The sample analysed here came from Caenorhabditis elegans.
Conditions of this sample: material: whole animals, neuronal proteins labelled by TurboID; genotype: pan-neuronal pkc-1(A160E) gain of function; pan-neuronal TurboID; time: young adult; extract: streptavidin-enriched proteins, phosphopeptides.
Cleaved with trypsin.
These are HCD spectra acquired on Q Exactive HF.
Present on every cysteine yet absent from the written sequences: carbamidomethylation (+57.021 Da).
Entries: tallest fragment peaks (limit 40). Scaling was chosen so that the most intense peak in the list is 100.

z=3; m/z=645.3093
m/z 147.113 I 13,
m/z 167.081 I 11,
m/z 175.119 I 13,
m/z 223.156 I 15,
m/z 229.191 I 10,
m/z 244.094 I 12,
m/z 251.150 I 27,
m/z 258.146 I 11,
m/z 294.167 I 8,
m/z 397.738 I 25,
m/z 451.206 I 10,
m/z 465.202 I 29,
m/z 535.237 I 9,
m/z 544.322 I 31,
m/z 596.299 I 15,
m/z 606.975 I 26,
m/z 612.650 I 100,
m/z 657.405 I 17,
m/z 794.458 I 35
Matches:
- RHS[+79.9663]GDQEHLHLLQQR [0.99]
Modifications: phosphorylation on S3
Formula: C77H125N30O27P
Calculated monoisotopic mass: 1932.9068 Da
Error: -0.4 ppm
Bonds covered: 5 of 14
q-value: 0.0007
From protein: RAVE complex protein Rav1 C-terminal domain-containing protein (rbc-1, A0A4V0IKJ4)
Position in protein: 1063-1077
Protein's organism: Caenorhabditis elegans
Observed mass: 1932.906 Da
Peak labels: [(175.119, "y1"), (544.322, "y4"), (657.405, "y5"), (794.458, "y6"), (397.738, "y6²⁺"), (294.167, "b2"), (535.237, "b5-H3PO4"), (465.202, "b8-H3PO4²⁺"), (612.650, "precursor-H3PO4³⁺"), (223.156, "internal HL-CO"), (244.094, "internal DQ"), (251.150, "internal HL")]